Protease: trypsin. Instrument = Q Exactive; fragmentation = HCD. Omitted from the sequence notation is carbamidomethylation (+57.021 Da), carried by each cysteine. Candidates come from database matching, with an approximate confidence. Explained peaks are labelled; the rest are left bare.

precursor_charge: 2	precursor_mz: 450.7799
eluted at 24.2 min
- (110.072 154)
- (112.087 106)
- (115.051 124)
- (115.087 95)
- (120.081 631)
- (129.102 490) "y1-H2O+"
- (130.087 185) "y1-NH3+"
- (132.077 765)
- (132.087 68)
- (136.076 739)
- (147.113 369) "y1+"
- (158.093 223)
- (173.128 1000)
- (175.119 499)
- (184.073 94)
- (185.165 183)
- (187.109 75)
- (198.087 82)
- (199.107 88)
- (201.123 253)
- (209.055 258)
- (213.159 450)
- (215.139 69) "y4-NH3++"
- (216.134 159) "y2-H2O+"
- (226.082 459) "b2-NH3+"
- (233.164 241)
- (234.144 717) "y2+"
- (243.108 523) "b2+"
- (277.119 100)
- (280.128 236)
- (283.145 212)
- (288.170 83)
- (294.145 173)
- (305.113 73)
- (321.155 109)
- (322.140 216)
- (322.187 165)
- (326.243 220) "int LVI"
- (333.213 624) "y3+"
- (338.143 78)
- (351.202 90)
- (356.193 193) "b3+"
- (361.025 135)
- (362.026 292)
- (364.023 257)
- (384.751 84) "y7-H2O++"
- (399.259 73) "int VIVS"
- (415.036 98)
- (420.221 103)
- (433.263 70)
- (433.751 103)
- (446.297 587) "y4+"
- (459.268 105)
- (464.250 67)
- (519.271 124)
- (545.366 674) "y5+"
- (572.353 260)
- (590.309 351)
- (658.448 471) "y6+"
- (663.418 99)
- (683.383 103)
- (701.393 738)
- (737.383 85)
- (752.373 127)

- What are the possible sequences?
  1. NQLVIVSK | very high, 99%

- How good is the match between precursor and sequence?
  Referenced to the computed m/z of 450.7793, the error is +1.4 ppm.

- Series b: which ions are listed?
  b2 and b3.

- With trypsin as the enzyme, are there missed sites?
  No missed cleavages.

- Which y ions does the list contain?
  y1, y2, y3, y4, y5 and y6.